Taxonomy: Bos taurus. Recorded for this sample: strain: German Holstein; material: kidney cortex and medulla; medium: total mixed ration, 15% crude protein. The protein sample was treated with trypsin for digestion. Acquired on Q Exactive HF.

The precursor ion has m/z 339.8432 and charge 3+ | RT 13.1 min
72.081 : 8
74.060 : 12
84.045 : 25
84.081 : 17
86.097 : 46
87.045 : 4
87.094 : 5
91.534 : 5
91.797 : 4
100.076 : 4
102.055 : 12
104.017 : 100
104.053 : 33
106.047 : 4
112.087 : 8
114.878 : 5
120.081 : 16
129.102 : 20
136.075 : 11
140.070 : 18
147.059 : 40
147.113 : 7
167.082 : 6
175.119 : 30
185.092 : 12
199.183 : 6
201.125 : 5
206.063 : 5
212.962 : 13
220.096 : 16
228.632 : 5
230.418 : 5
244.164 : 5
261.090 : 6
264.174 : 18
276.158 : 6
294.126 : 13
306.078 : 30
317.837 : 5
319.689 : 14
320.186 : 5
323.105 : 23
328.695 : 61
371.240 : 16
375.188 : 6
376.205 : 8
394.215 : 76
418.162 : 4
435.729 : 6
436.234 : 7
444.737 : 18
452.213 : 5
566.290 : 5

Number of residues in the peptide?
The peptide has 8 residues.

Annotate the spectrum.
y1 +R (175.119) | y3 +PV (371.240) | y4(2+) +R (264.174) | y5(2+) +E (328.695) | y6(2+) +M (394.215) | y7(2+) +T (444.737) | y5-18(2+) (319.689) | a1 (102.055) | immonium V (72.081) | immonium T (74.060) | immonium E-18 (84.045) | immonium M (104.053) | immonium R-17 (112.087)

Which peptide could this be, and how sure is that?
ETMERPVR, 0.99

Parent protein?
3-hydroxyanthranilate 3,4-dioxygenase (HAAO, A0ABI0P721), residues 114 to 121.